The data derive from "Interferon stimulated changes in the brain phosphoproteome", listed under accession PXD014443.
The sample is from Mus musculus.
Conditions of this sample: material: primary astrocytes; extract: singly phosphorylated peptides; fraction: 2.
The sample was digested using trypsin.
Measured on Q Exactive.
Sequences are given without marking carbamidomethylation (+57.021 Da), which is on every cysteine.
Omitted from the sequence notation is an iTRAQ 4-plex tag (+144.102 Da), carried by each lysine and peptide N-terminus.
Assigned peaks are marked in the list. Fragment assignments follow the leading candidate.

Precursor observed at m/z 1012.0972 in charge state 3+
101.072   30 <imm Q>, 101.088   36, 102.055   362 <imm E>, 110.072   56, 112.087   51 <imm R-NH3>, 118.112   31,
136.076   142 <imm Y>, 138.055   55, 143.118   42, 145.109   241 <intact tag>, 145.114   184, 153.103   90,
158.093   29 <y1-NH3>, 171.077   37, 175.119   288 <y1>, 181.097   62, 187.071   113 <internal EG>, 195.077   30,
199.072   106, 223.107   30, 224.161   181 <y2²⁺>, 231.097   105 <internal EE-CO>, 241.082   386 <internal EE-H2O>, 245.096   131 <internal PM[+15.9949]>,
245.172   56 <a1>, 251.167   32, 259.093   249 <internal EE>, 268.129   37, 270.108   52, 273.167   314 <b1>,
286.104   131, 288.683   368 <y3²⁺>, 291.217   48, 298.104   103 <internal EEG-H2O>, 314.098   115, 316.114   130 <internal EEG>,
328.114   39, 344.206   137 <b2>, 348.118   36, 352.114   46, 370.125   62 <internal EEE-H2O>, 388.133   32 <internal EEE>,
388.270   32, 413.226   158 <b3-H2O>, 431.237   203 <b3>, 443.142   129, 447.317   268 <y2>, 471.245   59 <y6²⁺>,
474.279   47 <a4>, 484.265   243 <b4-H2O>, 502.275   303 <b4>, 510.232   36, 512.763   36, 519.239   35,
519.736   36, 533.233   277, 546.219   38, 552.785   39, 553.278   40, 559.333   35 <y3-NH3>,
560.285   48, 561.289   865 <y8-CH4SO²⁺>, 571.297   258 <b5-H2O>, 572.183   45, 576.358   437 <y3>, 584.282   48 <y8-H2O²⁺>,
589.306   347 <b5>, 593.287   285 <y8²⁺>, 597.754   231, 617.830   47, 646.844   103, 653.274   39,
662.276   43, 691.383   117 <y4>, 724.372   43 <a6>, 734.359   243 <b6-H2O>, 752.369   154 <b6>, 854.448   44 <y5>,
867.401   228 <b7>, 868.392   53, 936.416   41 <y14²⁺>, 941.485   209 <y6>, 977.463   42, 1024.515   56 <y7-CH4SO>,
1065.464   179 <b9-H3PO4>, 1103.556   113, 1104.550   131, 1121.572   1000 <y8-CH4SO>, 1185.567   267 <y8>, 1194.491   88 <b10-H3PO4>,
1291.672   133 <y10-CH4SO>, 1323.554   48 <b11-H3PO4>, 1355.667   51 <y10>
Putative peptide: QASASYDS[+79.9663]EEEEEGLPM[+15.9949]SYDEKR (firm)
Molecular formula: C117[13C]6H189N30[15N]2O53PS; Monoisotopic mass: 3033.2678 Da; Precursor error: +0.6 ppm; Protein's organism: Mus musculus; Precursor neutral mass: 3033.270 Da